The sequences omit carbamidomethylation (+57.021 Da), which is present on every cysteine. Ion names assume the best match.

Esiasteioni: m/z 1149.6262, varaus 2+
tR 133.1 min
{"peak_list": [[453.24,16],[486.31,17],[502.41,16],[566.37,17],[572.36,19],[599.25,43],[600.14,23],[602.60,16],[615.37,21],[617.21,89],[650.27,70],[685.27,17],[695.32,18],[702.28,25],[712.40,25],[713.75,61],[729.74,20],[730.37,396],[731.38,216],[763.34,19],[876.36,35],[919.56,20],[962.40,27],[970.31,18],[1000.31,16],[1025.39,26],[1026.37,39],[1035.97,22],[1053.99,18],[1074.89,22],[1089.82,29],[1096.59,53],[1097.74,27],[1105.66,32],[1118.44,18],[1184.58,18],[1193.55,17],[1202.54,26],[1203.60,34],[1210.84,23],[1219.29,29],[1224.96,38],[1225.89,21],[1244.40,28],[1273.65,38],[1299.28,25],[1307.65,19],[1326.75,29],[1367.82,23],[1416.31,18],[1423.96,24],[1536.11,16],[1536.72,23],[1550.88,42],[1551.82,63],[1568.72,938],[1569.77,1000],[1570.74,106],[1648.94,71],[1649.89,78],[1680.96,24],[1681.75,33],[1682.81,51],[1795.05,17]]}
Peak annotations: 650.27 -> y6, 763.34 -> y7, 876.36 -> y8, 1202.54 -> y11, 1273.65 -> y12, 1568.72 -> y15, 1681.75 -> y16, 617.21 -> b5, 730.37 -> b6, 1025.39 -> b9, 1096.59 -> b10, 1648.94 -> b15, 1184.58 -> y11-H2O, 1550.88 -> y15-H2O, 1551.82 -> y15-NH3, 599.25 -> b5-H2O, 712.40 -> b6-H2O, 731.38 -> b6 isotope, 1097.74 -> b10 isotope, 1569.77 -> y15 isotope, 1649.89 -> b15 isotope
Best candidate: DIFQLLPPTAQVVLLSATM[+15.9949]PQ [90%]
Mods: oxidation on M19; Monoisotopic mass: 2297.2341 Da; Share of listed intensity explained: 75%; Backbone bonds with an ion: 7 of 20; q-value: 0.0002; From protein: ATP-dependent RNA helicase eIF4A (tif1, P47943); Organism: Schizosaccharomyces pombe; Measured neutral mass: 2297.238 Da; Order not shown by the fragments: D1-L5, P7-T9, Q11-V13, S16-Q21

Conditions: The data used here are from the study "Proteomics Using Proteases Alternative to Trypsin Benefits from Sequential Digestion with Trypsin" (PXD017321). The sample was taken from Schizosaccharomyces pombe OY26. Experimental condition: strain: oy26; material: whole cell lysate; extract: in-gel digest with AspN. Enzyme used for proteolysis: Asp-N. The mass spectrometer used was LTQ Orbitrap Elite, with CID as the fragmentation method. Fragments were measured at unit resolution, so match them within 0.5 m/z.